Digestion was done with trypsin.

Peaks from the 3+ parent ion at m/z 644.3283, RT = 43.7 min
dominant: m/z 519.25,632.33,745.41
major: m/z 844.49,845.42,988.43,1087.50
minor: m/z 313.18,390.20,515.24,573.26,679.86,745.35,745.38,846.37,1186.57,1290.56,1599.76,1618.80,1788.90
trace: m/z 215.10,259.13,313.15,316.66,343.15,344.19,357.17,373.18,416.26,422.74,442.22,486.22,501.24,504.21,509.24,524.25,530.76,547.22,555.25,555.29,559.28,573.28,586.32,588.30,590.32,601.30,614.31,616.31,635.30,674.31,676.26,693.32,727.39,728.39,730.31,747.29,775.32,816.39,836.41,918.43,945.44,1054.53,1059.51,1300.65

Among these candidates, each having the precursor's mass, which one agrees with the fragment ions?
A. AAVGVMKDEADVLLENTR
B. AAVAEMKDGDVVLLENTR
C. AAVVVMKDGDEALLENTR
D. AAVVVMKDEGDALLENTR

B fits best.

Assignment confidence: firm, 99%
Explained peaks:
215.10,internal-DV
313.18,b4
316.66,y5++
373.18,y3-NH3
390.20,y3
422.74,y7++
442.22,b5
501.24,y4-H2O
504.21,internal-EMKD
519.25,y4
555.25,b6-H2O
573.26,b6
614.31,y5-H2O
632.33,y5
679.86,y12++
727.39,y6-H2O
728.39,y6-NH3
745.38,y13++
745.41,y6
816.39,b8
836.41,y15-H2O++
844.49,y7
845.42,y15++
988.43,b10
1059.51,a11
1087.50,b11
1186.57,b12
1618.80,y14
1788.90,y16